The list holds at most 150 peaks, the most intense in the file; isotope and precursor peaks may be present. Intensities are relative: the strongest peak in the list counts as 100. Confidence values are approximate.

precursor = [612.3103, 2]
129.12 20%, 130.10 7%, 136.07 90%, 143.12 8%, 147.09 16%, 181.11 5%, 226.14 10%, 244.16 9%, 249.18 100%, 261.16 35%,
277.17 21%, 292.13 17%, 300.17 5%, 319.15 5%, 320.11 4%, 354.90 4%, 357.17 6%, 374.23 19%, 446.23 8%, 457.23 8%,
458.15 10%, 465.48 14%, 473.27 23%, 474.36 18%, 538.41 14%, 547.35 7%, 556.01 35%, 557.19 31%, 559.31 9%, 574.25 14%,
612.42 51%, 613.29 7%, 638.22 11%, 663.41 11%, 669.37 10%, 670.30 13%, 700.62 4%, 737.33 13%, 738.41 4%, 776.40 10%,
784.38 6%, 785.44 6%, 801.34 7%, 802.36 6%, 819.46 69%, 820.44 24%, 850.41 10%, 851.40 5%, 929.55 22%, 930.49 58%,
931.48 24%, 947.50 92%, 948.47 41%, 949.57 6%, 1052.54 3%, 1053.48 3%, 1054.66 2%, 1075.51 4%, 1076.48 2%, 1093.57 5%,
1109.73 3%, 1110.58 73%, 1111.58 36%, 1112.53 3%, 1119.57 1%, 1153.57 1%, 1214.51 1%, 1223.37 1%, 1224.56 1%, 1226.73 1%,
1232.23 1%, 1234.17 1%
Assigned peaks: 129.12 [y1-H2O], 147.09 [y1], 249.18 [a2], 277.17 [b2], 357.17 [b3-NH3], 374.23 [b3], 465.48 [y8-H2O++], 473.27 [b4], 670.30 [b6-H2O], 784.38 [b7-H2O], 850.41 [y7], 851.40 [y7 iso1], 929.55 [y8-H2O], 930.49 [b8], 931.48 [b8 iso1], 947.50 [y8], 948.47 [y8 iso1]
Assignment: M[+15.9949]EPVSKNKM[+15.9949]K 0.99
Modifications: oxidation on M1 and oxidation on M9; Monoisotopic mass: 1222.6050 Da; Explained intensity: 40%; Bonds covered: 5 of 9; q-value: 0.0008; Species: Homo sapiens; Measured neutral mass: 1222.606 Da

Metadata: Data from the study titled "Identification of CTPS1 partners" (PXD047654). The sample was taken from Homo sapiens. Conditions of this sample: strain: HEK293T; material: cells; extract: GFP-Trap immunoprecipitate, on-bead tryptic digest. Protease for the digest: trypsin. Instrument: Orbitrap Fusion, HCD. Fragments were measured at unit resolution, so match them within 0.5 m/z.